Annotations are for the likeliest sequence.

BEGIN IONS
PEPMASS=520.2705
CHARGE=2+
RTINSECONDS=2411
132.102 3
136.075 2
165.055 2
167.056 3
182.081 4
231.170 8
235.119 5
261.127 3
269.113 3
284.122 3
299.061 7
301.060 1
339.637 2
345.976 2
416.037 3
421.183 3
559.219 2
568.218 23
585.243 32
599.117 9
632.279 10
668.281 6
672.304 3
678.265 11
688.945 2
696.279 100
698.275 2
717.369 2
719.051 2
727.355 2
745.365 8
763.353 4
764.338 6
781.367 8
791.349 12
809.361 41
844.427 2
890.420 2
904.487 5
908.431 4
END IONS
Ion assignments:
* 696.279 = b6
* 809.361 = b7
* 568.218 = b5
* 791.349 = b7-H2O
* 678.265 = b6-H2O
* 632.279 = b6-CH4SO
* 781.367 = a7
* 231.170 = y2
* 745.365 = b7-CH4SO
* 668.281 = a6
* 235.119 = b2
* 908.431 = b8
* 672.304 = internal-PADM(ox)QL
* 421.183 = b4
* 132.102 = y1
* 284.122 = internal-PAD
* 890.420 = b8-H2O
* 559.219 = internal-PADM(ox)Q
* 844.427 = b8-CH4SO
* 339.637 = b6-H2O++
Likeliest peptide: HPADM(ox)QLVL (high, 99%)
Formula: C45H74N12O14S
Monoisotopic mass: 1038.5168 Da
Error: +9.3 ppm
Intensity explained: 73%
Protein match: Kinesin-like protein KIF13B (KIF13B, Q9NQT8)
Organism: Homo sapiens
Observed mass: 1038.526 Da

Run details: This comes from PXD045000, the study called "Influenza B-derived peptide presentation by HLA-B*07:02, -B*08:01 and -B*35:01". Sample species: Homo sapiens. Conditions of this sample: strain: C1R.B*35:01; material: B-lymphoblastoid cells; genotype: transfected with HLA-B*35:01; treatment: uninfected; extract: HLA class I peptides immunopurified with W6/32 antibody; fraction: pool 4. Which protease was used? None; the peptides were measured undigested. The experiment used Q Exactive as its mass spectrometer.